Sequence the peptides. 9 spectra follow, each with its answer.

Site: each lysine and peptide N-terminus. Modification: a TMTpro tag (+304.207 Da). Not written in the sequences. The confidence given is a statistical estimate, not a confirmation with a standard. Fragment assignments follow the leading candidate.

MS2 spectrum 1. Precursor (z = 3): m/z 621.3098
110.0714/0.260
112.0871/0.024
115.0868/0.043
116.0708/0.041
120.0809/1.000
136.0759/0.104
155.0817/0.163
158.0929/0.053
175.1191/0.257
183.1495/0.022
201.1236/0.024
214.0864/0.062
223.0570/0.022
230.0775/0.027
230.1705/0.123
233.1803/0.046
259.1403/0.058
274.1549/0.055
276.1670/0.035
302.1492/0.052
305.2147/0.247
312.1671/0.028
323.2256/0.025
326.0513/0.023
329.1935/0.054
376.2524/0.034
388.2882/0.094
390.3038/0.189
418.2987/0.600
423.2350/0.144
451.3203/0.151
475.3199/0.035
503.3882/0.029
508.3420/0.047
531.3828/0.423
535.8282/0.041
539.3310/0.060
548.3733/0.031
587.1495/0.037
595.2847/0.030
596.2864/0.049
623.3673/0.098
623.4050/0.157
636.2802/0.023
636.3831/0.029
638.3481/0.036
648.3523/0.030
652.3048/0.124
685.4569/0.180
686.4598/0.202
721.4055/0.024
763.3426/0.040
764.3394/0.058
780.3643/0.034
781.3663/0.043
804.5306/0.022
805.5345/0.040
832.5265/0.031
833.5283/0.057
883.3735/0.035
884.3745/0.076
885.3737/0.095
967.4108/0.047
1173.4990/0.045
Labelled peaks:
| m/z | ion |
|---|---|
| 175.12 | y1 |
| 276.17 | y2 |
| 423.24 | y3 |
| 595.28 | y5 |
| 652.30 | y6 |
| 780.36 | y7 |
| 883.37 | y8 |
| 418.30 | b1 |
| 531.38 | b2 |
| 685.46 | b4 |
| 832.53 | b5 |
| 158.09 | y1-NH3 |
| 259.14 | y2-NH3 |
| 763.34 | y7-NH3 |
| 390.30 | a1 |
| 503.39 | a2 |
| 804.53 | a5 |
| 155.08 | internal-PG |
| 230.08 | internal-GGD |
| 302.15 | internal-PGF |
| 112.09 | imm R-NH3 |
| 120.08 | imm F |
| 305.21 | intact tag |
Match: IIPGFM(ox)CQGGDFTR, secure
Calculated mass: 1860.9187 Da
Bond coverage: 11 of 13

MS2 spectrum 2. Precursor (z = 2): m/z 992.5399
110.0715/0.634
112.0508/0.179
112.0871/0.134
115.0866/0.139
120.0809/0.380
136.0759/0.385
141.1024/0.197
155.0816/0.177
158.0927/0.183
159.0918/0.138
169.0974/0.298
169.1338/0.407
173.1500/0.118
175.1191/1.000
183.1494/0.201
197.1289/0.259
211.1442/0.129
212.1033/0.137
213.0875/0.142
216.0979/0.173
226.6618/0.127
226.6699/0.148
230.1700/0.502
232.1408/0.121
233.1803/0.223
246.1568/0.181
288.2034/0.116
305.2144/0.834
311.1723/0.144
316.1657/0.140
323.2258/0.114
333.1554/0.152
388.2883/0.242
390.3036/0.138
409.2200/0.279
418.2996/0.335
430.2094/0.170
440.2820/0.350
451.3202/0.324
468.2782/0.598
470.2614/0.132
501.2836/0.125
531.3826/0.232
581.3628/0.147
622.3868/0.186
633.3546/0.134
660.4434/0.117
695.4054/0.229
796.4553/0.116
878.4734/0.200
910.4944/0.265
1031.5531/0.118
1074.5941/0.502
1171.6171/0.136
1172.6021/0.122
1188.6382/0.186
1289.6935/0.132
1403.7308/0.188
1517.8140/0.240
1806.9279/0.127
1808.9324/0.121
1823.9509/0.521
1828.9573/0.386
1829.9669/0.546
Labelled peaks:
| m/z | ion |
|---|---|
| 175.12 | y1 |
| 246.16 | y2 |
| 409.22 | y3 |
| 878.47 | y8 |
| 1074.59 | y10 |
| 1188.64 | y11 |
| 1289.69 | y12 |
| 1403.73 | y13 |
| 468.28 | b1 |
| 581.36 | b2 |
| 695.41 | b3 |
| 796.46 | b4 |
| 910.49 | b5 |
| 158.09 | y1-NH3 |
| 1171.62 | y11-NH3 |
| 440.28 | a1 |
| 311.17 | internal-NPV |
| 112.09 | imm R-NH3 |
| 136.08 | imm Y |
| 305.21 | intact tag |
Match: YLNTNPVGGLLEYAR, secure
Calculated mass: 1983.0750 Da
Bond coverage: 9 of 14
From protein: Double-stranded RNA-specific adenosine deaminase (ADAR, P55265)

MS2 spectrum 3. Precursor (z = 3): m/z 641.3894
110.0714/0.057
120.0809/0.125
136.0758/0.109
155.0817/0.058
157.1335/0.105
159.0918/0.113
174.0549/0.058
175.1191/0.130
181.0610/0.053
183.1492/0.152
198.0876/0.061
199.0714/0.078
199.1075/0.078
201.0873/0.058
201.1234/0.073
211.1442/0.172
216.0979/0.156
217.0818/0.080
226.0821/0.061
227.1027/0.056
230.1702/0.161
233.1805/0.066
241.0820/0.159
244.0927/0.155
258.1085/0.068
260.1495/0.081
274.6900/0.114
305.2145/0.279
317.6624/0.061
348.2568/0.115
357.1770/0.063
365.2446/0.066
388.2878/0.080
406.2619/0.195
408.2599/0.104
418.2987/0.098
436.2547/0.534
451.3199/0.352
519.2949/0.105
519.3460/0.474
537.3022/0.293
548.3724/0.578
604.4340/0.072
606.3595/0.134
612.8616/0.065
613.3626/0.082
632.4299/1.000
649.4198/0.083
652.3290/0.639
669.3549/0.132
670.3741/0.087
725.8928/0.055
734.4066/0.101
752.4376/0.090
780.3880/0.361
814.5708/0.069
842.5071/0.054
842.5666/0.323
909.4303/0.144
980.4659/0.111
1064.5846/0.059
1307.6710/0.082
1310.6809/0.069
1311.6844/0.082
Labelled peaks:
| m/z | ion |
|---|---|
| 451.32 | y1 |
| 548.37 | y2 |
| 274.69 | y2(2+) |
| 649.42 | y3 |
| 406.26 | b1 |
| 519.35 | b2 |
| 632.43 | b3 |
| 842.57 | b5 |
| 604.43 | a3 |
| 814.57 | a5 |
| 305.21 | intact tag |
Match: TIIPLISQCTPK, secure
Calculated mass: 1921.1568 Da
Bond coverage: 7 of 11
From protein: Malate dehydrogenase, mitochondrial (MDH2, P40926)

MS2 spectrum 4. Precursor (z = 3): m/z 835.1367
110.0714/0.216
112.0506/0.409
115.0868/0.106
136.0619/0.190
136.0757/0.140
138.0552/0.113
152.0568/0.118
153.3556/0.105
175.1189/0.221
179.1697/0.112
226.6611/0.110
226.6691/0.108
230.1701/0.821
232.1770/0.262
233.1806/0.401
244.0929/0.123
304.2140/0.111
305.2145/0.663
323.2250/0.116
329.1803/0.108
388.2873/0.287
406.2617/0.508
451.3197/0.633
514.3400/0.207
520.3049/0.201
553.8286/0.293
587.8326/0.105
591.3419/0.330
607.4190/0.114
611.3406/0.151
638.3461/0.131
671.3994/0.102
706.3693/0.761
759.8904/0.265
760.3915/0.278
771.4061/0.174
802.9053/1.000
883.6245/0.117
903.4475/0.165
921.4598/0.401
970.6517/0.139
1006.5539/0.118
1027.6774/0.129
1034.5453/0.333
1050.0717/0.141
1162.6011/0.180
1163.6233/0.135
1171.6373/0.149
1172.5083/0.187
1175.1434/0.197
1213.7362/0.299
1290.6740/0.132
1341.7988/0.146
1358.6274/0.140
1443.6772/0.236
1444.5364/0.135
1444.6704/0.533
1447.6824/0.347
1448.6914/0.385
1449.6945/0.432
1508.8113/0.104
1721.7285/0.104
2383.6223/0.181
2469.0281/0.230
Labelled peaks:
| m/z | ion |
|---|---|
| 451.32 | y1 |
| 883.62 | y2 |
| 970.65 | y3 |
| 1027.68 | y4 |
| 514.34 | y4(2+) |
| 1213.74 | y6 |
| 1341.80 | y7 |
| 671.40 | y7(2+) |
| 406.26 | b1 |
| 520.30 | b3 |
| 591.34 | b4 |
| 706.37 | b5 |
| 921.46 | b7 |
| 1034.55 | b8 |
| 1162.60 | b9 |
| 903.45 | b7-H2O |
| 1006.55 | a8 |
| 244.09 | internal-GAD |
| 329.18 | internal-QSL |
| 305.21 | intact tag |
Match: TGGADQSLQQGEGSKK, secure
Calculated mass: 2502.3860 Da
Bond coverage: 12 of 15
From protein: Signal recognition particle 19 kDa protein (SRP19, P09132)

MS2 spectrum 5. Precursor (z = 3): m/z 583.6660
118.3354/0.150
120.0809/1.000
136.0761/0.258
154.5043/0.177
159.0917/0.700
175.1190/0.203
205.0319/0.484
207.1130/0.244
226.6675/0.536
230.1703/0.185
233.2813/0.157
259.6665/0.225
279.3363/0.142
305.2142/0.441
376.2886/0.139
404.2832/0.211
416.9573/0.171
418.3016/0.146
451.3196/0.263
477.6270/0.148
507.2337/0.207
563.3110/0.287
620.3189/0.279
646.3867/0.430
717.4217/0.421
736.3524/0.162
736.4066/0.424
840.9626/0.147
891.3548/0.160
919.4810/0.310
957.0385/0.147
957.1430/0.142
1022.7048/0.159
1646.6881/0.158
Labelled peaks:
| m/z | ion |
|---|---|
| 175.12 | y1 |
| 507.23 | y5 |
| 620.32 | y6 |
| 919.48 | y8 |
| 404.28 | b1 |
| 646.39 | b3 |
| 717.42 | b4 |
| 376.29 | a1 |
| 159.09 | imm W |
| 305.21 | intact tag |
Match: VNQAIWLLCTGAR, secure
Calculated mass: 1747.9728 Da
Bond coverage: 7 of 12
From protein: Small ribosomal subunit protein uS7 (RPS5, P46782)

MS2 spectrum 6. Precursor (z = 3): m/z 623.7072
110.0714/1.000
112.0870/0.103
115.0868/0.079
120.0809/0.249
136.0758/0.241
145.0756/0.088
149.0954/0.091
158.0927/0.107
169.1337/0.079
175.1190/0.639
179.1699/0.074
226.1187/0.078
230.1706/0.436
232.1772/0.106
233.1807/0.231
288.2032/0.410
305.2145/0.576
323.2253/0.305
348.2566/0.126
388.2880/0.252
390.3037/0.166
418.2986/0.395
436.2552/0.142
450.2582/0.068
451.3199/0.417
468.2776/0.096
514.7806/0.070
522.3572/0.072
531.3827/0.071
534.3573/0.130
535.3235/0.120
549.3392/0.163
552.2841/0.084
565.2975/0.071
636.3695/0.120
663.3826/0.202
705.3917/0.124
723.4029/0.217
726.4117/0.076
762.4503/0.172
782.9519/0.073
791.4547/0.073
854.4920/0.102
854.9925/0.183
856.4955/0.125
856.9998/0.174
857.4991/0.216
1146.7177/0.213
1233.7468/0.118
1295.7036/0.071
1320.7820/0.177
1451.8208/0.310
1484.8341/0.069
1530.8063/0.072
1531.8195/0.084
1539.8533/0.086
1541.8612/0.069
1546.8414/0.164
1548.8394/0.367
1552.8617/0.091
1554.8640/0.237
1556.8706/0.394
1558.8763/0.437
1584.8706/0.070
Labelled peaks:
| m/z | ion |
|---|---|
| 175.12 | y1 |
| 288.20 | y2 |
| 1146.72 | y7 |
| 1233.75 | y8 |
| 1320.78 | y9 |
| 1451.82 | y10 |
| 726.41 | y10(2+) |
| 418.30 | b1 |
| 549.34 | b2 |
| 636.37 | b3 |
| 723.40 | b4 |
| 791.45 | b9(2+) |
| 158.09 | y1-NH3 |
| 705.39 | b4-H2O |
| 782.95 | b9-NH3(2+) |
| 390.30 | a1 |
| 112.09 | imm R-NH3 |
| 305.21 | intact tag |
Match: IMSSPLSKELR, secure
Calculated mass: 1868.1050 Da
Bond coverage: 6 of 10

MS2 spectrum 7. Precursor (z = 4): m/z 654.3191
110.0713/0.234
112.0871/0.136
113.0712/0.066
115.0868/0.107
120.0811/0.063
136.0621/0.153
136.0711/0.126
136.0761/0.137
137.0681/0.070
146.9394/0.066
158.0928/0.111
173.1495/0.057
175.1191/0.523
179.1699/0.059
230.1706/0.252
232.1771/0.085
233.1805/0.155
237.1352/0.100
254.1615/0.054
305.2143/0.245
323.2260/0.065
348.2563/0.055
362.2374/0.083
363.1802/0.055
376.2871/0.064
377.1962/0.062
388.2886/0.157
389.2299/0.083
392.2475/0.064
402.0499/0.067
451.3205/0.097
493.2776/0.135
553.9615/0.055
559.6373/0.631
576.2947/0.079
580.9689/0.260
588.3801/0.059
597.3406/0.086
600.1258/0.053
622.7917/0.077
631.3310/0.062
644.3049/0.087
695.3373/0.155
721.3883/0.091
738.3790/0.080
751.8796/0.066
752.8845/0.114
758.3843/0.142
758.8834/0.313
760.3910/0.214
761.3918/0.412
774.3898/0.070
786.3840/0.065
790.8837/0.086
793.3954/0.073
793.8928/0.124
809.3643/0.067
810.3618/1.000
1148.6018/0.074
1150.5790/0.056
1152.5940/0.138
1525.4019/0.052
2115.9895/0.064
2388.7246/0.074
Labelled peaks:
| m/z | ion |
|---|---|
| 175.12 | y1 |
| 363.18 | y3 |
| 362.24 | b1 |
| 493.28 | b2 |
| 695.34 | b4 |
| 810.36 | b5 |
| 158.09 | y1-NH3 |
| 112.09 | imm R-NH3 |
| 136.08 | imm Y |
| 305.21 | intact tag |
Match: GMSDDPRYNQM(ox)KGM(ox)GMR, probable
Calculated mass: 2613.2417 Da
Bond coverage: 6 of 16
From protein: SWI/SNF-related matrix-associated actin-dependent regulator of chromatin subfamily A member 4 (SMARCA4, P51532)

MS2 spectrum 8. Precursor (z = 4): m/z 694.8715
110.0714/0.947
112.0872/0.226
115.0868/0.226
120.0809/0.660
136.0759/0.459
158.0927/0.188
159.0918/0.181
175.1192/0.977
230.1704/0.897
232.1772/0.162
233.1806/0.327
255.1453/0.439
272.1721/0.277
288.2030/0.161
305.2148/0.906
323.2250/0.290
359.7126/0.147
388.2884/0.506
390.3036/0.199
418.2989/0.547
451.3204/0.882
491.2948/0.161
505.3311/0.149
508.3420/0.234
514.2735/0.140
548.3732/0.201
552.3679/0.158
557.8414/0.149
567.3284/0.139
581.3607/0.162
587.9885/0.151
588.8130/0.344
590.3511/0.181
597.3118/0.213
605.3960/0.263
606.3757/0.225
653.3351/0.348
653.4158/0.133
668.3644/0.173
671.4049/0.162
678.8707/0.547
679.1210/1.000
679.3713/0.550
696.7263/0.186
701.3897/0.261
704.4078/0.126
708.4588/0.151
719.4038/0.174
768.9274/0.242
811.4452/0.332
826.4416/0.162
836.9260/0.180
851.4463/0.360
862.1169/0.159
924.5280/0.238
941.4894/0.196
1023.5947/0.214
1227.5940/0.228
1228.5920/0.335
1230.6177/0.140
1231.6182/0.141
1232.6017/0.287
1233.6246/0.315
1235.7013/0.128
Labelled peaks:
| m/z | ion |
|---|---|
| 175.12 | y1 |
| 272.17 | y2 |
| 514.27 | y4 |
| 359.71 | b4(2+) |
| 588.81 | b8(2+) |
| 653.34 | b9(2+) |
| 668.36 | b15(3+) |
| 158.09 | y1-NH3 |
| 255.15 | y2-NH3 |
| 597.31 | y5-CH4SO |
| 811.45 | y7-CH4SO |
| 924.53 | y8-CH4SO |
| 1023.59 | y9-CH4SO |
| 701.39 | b4-NH3 |
| 836.93 | b12-NH3(2+) |
| 678.87 | prec-CH4SO(4+) |
| 112.09 | imm R-NH3 |
| 305.21 | intact tag |
| 679.12 | prec-CH4SO(4+) isotope |
| 679.37 | prec-CH4SO(4+) 2nd isotope |
Match: RAGELTEDEVERVITIM(ox)QNPR, probable
Calculated mass: 2775.4510 Da
Bond coverage: 7 of 20
From protein: Small ribosomal subunit protein uS13 (RPS18, P62269)

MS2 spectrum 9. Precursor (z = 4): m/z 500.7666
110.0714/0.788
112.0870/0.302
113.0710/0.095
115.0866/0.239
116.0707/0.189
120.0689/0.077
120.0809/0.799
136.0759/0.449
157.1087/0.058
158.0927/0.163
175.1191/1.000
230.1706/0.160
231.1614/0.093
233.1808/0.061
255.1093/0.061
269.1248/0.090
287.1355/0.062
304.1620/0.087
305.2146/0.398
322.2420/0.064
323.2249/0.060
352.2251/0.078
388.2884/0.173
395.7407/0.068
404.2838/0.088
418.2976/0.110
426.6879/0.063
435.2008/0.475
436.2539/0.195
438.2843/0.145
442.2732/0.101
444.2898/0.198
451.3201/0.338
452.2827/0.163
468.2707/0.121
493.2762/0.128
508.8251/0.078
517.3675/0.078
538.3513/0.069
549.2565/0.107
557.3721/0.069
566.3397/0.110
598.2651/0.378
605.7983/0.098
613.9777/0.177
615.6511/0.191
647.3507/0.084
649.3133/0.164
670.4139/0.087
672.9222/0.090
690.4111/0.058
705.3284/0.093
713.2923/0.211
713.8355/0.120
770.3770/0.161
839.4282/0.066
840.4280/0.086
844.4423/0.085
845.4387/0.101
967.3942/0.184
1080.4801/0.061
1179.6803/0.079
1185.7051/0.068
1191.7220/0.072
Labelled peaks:
| m/z | ion |
|---|---|
| 175.12 | y1 |
| 304.16 | y2 |
| 435.20 | y3 |
| 598.27 | y4 |
| 713.29 | y5 |
| 549.26 | y8(2+) |
| 605.80 | y9(2+) |
| 649.31 | y10(2+) |
| 713.84 | y11(2+) |
| 770.38 | y12(2+) |
| 231.16 | b1(2+) |
| 352.23 | b3(2+) |
| 395.74 | b4(2+) |
| 452.28 | b5(2+) |
| 508.83 | b6(2+) |
| 566.34 | b7(2+) |
| 468.27 | b9(3+) |
| 157.11 | y1-H2O |
| 158.09 | y1-NH3 |
| 287.14 | y2-NH3 |
| 426.69 | y6-NH3(2+) |
| 967.39 | y7-NH3 |
| 1080.48 | y8-NH3 |
| 705.33 | y11-NH3(2+) |
| 557.37 | b2-NH3 |
| 112.09 | imm R-NH3 |
| 136.08 | imm Y |
| 305.21 | intact tag |
Match: RIESLIDRDYMER, secure
Calculated mass: 1999.0481 Da
Bond coverage: 12 of 12

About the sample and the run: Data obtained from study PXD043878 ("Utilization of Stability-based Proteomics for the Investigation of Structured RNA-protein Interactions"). Source organism: Homo sapiens. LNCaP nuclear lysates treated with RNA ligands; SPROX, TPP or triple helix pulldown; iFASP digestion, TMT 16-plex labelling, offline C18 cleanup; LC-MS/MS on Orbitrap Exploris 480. The proteins underwent trypsin digestion. Spectra were recorded on Orbitrap Exploris 480 using HCD fragmentation.